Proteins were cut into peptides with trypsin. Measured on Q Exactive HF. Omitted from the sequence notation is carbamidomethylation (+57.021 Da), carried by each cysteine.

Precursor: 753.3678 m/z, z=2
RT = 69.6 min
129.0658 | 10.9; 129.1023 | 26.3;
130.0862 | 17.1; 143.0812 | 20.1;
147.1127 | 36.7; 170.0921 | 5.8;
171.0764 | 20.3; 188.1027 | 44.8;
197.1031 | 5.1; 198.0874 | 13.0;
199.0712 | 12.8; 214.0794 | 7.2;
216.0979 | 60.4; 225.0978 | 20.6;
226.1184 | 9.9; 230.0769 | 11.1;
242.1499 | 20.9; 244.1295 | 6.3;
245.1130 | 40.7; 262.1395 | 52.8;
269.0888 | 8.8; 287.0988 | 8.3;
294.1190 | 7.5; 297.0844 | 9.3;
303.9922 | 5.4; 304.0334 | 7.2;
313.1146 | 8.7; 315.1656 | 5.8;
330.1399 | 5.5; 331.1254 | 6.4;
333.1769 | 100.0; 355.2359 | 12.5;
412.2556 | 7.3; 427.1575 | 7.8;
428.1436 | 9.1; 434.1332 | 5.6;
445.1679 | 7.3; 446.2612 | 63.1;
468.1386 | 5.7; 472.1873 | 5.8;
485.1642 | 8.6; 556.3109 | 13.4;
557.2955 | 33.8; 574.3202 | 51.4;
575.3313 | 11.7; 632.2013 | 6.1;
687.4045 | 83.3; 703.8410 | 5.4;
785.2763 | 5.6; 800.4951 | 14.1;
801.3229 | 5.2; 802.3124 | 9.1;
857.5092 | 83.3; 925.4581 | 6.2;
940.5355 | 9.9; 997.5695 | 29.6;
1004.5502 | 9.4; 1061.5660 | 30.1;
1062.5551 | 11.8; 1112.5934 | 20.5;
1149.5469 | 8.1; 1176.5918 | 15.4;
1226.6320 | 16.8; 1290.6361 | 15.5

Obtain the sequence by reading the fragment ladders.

Converting the precursor at m/z 753.3678 (2+) to neutral mass gives 1504.721 Da.

From the C-terminus, the y series, with water plus one proton (19.018) as its origin:
y1 147.1127: +128.0949 = K
y2 262.1395: +115.0268 = D
y3 333.1769: +71.0374 = A
y4 446.2612: +113.0843 = L/I
y5 574.3202: +128.0590 = Q
y6 687.4045: +113.0843 = L/I
y7 800.4951: +113.0906 = L/I
y8 857.5092: +57.0141 = G
y9 1004.5502: +147.0410 = M(+15.99)
y10 1061.5660: +57.0158 = G
y11 1176.5918: +115.0258 = D
y12 1290.6361: +114.0443 = N
Difference between MH+ and the last y ion: 215.09 = a gap that may be N + T, or Q + S (this step gives no order)

b-ion series, N-terminus onward, starting at 1.007 (a proton):
b2 216.0979: +215.0906 = a gap that may be N + T, or Q + S (this step gives no order)
b3 330.1399: +114.0420 = N
b4 445.1679: +115.0280 = D

Together the steps give [215.0906 Da]NDGM[Oxidation]GLLQLADK, with each open stretch written as its mass. L is written for L/I.

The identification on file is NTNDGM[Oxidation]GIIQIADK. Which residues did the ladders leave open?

215.0906 Da is NT, whose residues add up to 215.091.
Peptide mass: 1504.719 Da (calculated).

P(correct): 99%
Peak labels:
129.1023 → y1-H2O
130.0862 → y1-NH3
147.1127 → y1
188.1027 → a2
198.0874 → b2-H2O
199.0712 → b2-NH3
216.0979 → b2
230.0769 → int(ND)
242.1499 → int(IQ)
244.1295 → y2-H2O
245.1130 → y2-NH3
262.1395 → y2
287.0988 → int(NDG)
313.1146 → b3-NH3
315.1656 → y3-H2O
330.1399 → b3
331.1254 → int(TND)
333.1769 → y3
355.2359 → int(IIQ)
412.2556 → int(GIIQ)
427.1575 → b4-H2O
428.1436 → b4-NH3
434.1332 → int(NDGM[Oxidation])
445.1679 → b4
446.2612 → y4
485.1642 → b5-NH3
556.3109 → y5-H2O
557.2955 → y5-NH3
574.3202 → y5
632.2013 → b6-NH3
687.4045 → y6
800.4951 → y7
801.3229 → b8-H2O
857.5092 → y8
997.5695 → y10-CH4SO
1004.5502 → y9
1061.5660 → y10
1112.5934 → y11-CH4SO
1176.5918 → y11
1226.6320 → y12-CH4SO
1290.6361 → y12